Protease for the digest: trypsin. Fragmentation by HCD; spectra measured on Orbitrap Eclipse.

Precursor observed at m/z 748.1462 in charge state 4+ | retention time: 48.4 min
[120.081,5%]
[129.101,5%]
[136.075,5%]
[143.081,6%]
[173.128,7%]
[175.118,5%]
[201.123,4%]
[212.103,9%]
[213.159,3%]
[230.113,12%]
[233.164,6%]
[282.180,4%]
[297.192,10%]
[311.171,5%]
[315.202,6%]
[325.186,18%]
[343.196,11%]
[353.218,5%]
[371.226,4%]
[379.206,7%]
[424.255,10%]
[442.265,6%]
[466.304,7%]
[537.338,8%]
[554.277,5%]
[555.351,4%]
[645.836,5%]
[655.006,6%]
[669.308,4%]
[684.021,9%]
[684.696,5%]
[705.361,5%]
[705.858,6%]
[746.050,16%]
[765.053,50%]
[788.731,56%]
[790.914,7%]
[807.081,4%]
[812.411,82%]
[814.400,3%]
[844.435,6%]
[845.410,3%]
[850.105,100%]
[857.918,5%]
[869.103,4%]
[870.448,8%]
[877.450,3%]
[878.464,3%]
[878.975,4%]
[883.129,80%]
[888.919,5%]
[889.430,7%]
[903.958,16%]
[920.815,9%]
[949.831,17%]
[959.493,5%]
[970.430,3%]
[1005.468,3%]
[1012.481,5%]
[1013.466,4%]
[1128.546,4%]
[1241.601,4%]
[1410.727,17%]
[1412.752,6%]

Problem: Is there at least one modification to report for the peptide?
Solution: The answer is no.

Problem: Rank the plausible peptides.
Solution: AASIVLAAGWSRPETATPPSRPPPAEGFR [99%]

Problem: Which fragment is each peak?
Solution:
850.105 → y24+++
812.411 → y23+++
883.129 → y25+++
788.731 → y22+++
765.053 → y21+++
325.186 → b4-H2O+
949.831 → y27+++
746.050 → y20+++
903.958 → y17++
230.113 → b3+
343.196 → b4+
424.255 → b5-H2O+
684.021 → y19+++
920.815 → y26+++
212.103 → b3-H2O+
870.448 → y8+
537.338 → b6-H2O+
790.914 → y15++
173.128 → int. SI-CO
379.206 → y3+
655.006 → y18+++
315.202 → a4+
143.081 → b2+
442.265 → b5+
175.118 → y1+
120.081 → imm F
645.836 → y12-NH3++
371.226 → int. ASIV
555.351 → b6+
201.123 → int. SI
213.159 → int. IV

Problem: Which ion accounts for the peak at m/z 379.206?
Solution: At m/z 379.206: y3+, corresponding to the last 3 residues (GFR), charge 1+.

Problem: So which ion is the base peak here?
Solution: That's y24+++ at m/z 850.105, in other words the last 24 residues (LAAGWSRPETATPPSRPPPAEGFR), charge 3+.

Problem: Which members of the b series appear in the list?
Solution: b2, b3, b4, b5 and b6.